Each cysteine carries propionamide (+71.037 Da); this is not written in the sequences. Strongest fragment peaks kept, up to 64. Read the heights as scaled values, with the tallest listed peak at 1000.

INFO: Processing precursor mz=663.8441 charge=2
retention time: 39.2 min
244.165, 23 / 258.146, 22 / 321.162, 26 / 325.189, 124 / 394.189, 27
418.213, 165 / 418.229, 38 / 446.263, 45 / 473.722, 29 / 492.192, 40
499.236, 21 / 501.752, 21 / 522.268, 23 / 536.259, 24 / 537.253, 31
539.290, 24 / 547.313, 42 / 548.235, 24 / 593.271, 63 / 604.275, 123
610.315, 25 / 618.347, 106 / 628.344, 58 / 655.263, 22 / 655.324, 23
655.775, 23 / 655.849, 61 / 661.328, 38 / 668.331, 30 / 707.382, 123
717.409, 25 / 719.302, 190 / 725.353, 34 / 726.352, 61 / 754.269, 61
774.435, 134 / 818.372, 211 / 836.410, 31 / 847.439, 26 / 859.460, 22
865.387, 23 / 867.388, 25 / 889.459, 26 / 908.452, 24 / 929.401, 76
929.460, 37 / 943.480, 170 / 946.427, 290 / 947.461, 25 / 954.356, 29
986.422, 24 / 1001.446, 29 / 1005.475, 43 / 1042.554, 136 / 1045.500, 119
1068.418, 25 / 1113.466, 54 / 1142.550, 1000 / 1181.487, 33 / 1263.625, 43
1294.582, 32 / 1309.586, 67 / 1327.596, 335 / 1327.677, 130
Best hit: AIPVQVDGEPCK - secure
Modifications: only the fixed ones
Matched intensity: 47%
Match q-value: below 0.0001
Protein match: Diacylglycerol kinase zeta (DGKZ, Q13574)
Order not shown by the fragments: A1-I2, G8-E9, C11-K12
Peak labels:
- 321.162: y2
- 418.213: y3
- 604.275: y5
- 719.302: y6
- 818.372: y7
- 946.427: y8
- 473.722: y8^2
- 1045.500: y9
- 1142.550: y10
- 929.401: y8-17
- 655.324: parent-17^2
- 325.189: PVQ internal

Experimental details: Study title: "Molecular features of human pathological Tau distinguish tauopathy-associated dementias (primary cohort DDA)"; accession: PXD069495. Sample source (organism): Homo sapiens. Recorded for this sample: material: cerebral cortex; clinical group: chronic traumatic encephalopathy; extract: sarkosyl-insoluble fraction. Proteins were subjected to digestion with trypsin. Acquired on timsTOF Pro.